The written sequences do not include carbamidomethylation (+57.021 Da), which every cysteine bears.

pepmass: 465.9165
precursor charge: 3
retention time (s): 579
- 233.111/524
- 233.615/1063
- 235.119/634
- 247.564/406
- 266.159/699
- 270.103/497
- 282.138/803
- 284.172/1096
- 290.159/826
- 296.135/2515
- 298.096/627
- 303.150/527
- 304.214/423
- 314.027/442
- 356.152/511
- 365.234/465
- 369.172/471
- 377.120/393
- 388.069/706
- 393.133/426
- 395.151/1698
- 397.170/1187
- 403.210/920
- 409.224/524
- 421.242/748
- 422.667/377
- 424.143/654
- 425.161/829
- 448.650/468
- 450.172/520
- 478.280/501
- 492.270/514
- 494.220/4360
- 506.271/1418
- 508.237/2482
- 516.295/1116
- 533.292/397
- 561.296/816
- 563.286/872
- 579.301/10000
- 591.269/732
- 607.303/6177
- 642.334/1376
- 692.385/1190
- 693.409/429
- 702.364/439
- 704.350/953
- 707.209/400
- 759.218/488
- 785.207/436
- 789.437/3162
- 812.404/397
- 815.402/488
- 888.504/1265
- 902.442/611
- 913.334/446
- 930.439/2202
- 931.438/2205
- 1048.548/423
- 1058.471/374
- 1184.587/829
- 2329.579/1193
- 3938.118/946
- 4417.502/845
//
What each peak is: y2-H2O at 266.159, y2 at 284.172, int. SAH at 296.135, int. PHC at 395.151, b7(2+) at 409.224, y4 at 492.270, int. PHCV at 494.220, int. PISAH at 506.271, b4 at 508.237, y5-H2O at 561.296, y5 at 579.301, int. PHCVP at 591.269, b5 at 607.303, y6 at 692.385, b6 at 704.350, y7 at 789.437, y8 at 888.504
Proposed peptide: IPHCVPISAHHK
P(correct): 99%
Could also be: nothing close
Modifications: only the fixed ones
Chemical formula: C62H98N20O15S
Explained intensity: 55%
Bond coverage: 6 of 11
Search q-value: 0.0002
Residues the ladder does not order: I1-C4, A9-H10, H11-K12

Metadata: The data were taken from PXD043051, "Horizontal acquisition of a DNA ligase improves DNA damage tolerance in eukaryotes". Source species: Adineta vaga. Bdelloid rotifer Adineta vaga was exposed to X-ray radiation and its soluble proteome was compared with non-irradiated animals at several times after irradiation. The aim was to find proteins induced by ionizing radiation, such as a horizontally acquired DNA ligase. The sample was digested using trypsin. The measurements were made on timsTOF Pro.